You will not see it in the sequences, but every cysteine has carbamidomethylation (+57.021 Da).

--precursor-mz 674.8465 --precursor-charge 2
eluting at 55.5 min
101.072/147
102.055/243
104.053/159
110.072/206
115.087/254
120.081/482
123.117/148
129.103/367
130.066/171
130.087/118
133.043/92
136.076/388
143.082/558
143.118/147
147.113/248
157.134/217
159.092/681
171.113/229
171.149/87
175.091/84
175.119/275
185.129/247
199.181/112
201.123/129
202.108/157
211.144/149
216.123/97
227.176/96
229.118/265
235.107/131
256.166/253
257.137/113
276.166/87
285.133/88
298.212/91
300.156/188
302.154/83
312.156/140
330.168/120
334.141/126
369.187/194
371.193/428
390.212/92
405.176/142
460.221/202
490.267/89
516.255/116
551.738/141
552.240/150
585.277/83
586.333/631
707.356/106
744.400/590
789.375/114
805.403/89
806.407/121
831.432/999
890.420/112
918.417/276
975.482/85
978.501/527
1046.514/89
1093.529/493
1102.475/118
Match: AALDFSASPVNTR
Posterior probability: 0.99
Modified residues: none | Calculated mass: 1347.6783 Da | Bonds covered: 9 of 12 | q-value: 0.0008 | Peptide ends: one end was not made by the enzyme | Order not shown by the fragments: A7-S8, P9-V10
Peak labels:
mz,ion
831.432,y8
586.333,y5
744.400,y7
143.082,b2
978.501,y9
1093.529,y10
120.081,immonium F
371.193,b4
175.119,y1
229.118,internal LD
115.087,a2
256.166,b3
185.129,internal AL
157.134,internal AL-CO
300.156,internal ALD
235.107,internal FS
201.123,internal LD-CO
390.212,y3
276.166,y2

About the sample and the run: The specimen is from Ectocarpus siliculosus. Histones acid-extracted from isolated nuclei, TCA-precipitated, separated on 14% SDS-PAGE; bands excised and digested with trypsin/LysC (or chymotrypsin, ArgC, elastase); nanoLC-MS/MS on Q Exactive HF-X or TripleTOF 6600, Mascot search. Recorded for this sample: strain: Ec32; material: histones from isolated nuclei; extract: acid-extracted histones, SDS-PAGE gel band, protease digest. The digest was prepared with trypsin. Acquired on Q Exactive HF-X with HCD.